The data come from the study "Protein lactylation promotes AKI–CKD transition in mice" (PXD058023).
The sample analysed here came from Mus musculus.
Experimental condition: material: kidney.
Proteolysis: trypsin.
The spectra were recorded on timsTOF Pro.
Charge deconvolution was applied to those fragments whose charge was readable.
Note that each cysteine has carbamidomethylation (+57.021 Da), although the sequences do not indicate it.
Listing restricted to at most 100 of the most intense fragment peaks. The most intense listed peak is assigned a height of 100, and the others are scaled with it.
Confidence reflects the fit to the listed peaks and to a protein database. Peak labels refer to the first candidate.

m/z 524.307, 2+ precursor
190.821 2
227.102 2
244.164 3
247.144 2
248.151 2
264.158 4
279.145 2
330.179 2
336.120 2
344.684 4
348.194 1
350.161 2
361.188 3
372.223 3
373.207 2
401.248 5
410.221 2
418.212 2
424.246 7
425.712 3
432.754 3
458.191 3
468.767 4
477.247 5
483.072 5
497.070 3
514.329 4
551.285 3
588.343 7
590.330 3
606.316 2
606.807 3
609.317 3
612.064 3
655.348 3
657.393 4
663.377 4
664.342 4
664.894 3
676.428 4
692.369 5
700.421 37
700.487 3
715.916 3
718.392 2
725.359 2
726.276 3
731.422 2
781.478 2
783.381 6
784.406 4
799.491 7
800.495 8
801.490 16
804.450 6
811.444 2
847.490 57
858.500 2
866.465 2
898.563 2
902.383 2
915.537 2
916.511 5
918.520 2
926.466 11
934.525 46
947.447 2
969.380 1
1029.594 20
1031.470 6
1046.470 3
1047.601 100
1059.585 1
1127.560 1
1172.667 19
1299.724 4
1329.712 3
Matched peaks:
244.16,y2+
373.21,y3+
700.42,y5+
847.49,y6+
424.25,y6++
934.53,y7+
348.19,b3+
804.45,b6+
916.51,y7-H2O+
330.18,b3-H2O+
657.39,b5-H2O+
1047.60,p+
Plausible peptides:
1. LSFLK(+86.04)EPK 0.90
Chemical formula: C50H82N10O14
Calculated mass: 1046.6012 Da
Bond coverage: 5 of 7
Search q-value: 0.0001
Neutral mass: 1046.599 Da
Order not fixed by the main ion series: L4-K5, P7-K8